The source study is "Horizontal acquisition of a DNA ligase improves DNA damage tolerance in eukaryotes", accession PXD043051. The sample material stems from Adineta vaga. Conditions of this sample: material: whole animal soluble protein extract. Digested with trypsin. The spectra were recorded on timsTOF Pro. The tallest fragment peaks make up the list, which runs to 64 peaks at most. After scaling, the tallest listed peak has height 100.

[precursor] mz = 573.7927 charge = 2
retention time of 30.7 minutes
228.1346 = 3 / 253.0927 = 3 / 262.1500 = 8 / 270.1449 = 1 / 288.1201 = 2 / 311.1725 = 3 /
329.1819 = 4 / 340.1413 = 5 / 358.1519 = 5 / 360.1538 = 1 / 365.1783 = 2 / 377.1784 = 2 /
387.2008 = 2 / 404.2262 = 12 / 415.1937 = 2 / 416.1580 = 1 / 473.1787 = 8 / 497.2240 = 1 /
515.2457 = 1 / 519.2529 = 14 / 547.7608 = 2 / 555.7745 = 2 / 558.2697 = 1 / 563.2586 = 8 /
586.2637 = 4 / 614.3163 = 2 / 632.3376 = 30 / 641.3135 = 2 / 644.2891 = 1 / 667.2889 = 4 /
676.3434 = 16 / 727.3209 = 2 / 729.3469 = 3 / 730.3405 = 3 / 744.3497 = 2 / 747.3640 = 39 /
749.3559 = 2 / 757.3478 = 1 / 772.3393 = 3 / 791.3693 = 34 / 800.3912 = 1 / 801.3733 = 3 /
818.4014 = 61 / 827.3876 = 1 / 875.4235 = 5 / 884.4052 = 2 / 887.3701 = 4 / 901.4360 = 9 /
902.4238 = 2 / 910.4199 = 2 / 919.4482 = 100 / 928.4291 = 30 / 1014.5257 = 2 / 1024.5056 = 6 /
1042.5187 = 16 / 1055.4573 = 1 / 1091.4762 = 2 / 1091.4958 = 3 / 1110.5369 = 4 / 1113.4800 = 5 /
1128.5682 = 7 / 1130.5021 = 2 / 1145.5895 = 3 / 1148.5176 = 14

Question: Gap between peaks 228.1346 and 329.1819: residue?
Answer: A gap of 101.0473 fits threonine (T), residue mass 101.0477.

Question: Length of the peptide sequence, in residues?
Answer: The peptide is 10 residues long.

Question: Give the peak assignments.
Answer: 404.2262 [y3], 519.2529 [y4], 632.3376 [y5], 747.3640 [y6], 818.4014 [y7], 919.4482 [y8], 228.1346 [b2], 329.1819 [b3], 515.2457 [b5], 387.2008 [y3-NH3], 729.3469 [y6-H2O], 730.3405 [y6-NH3], 365.1783 [y6-H2O 2+], 800.3912 [y7-H2O], 801.3733 [y7-NH3], 901.4360 [y8-H2O], 902.4238 [y8-NH3], 1014.5257 [y9-H2O], 311.1725 [b3-H2O], 288.1201 [internal TAD]

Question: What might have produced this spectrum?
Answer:
1) NLTADLDQTR (prob. 0.99)
Another precursor seems to contribute: GYHDLWDSR [z=2] - 262.1500 [y2], 358.1519 [b3], 377.1784 [y3], 473.1787 [b4], 563.2586 [y4], 586.2637 [b5], 676.3434 [y5], 772.3393 [b6], 791.3693 [y6], 887.3701 [b7], 928.4291 [y7], 1091.4958 [y8]